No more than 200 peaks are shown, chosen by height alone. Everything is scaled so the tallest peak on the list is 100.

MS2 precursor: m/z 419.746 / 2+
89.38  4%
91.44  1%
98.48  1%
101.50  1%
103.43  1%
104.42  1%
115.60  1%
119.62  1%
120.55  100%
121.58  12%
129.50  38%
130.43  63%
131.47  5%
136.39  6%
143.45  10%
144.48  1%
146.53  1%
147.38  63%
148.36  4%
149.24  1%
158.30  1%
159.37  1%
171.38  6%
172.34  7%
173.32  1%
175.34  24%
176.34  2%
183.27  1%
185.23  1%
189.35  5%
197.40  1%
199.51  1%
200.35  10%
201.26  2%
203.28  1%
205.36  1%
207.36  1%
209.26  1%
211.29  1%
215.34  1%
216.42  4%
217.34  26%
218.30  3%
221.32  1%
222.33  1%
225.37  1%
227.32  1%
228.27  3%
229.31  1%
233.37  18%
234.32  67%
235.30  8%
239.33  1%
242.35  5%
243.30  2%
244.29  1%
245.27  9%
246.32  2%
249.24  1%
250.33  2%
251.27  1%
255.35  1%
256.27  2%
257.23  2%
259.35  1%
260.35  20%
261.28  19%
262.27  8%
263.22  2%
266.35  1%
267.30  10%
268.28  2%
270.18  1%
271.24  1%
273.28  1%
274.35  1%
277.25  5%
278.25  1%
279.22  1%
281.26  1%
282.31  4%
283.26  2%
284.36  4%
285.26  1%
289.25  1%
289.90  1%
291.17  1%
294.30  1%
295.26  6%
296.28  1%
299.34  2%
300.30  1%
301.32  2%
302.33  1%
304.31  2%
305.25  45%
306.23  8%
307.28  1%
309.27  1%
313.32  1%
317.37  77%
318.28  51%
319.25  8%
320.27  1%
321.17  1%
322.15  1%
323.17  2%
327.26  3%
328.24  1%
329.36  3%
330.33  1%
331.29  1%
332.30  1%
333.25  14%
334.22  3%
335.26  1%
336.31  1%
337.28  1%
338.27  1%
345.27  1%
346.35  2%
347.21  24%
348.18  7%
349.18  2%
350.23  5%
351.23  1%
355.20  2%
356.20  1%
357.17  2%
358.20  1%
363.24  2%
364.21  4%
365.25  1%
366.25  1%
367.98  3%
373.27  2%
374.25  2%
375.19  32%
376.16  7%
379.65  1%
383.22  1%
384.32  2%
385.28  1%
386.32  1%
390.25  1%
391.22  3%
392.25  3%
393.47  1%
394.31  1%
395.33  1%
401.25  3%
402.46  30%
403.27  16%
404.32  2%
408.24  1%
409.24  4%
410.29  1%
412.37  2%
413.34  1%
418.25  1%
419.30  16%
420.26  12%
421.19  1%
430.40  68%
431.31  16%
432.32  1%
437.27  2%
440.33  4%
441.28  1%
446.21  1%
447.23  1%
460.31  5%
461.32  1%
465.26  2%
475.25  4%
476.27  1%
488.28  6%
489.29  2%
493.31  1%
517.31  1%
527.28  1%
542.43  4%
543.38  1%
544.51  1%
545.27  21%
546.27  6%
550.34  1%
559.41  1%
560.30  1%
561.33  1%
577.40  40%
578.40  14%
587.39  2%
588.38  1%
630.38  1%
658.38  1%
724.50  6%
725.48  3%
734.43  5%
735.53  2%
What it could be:
1) NFFLGLK (prob. 99%)
Chemical formula: C42H63N9O9
Explained intensity: 30%
Backbone bonds with an ion: 6 of 6
Protein match: Uncharacterized protein (Tb10.389.1160, Q388Z1)
Location: 233-239
Protein's organism: Trypanosoma brucei
Fragment ions: 147.38 is y1 | 260.35 is y2 | 317.37 is y3 | 430.40 is y4 | 577.40 is y5 | 724.50 is y6 | 409.24 is b3 | 242.35 is y2-H2O | 245.27 is b2-NH3 | 391.22 is b3-H2O | 234.32 is a2 | 410.29 is b3 M+1 | 431.31 is y4 M+1 | 578.40 is y5 M+1 | 725.48 is y6 M+1

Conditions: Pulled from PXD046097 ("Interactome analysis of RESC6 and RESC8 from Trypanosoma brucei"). Sample from Trypanosoma brucei. Proteins were proteolysed with trypsin. Instrument: Orbitrap Fusion Lumos (fragmentation by HCD). MS2 resolution: low (0.5 m/z tolerance).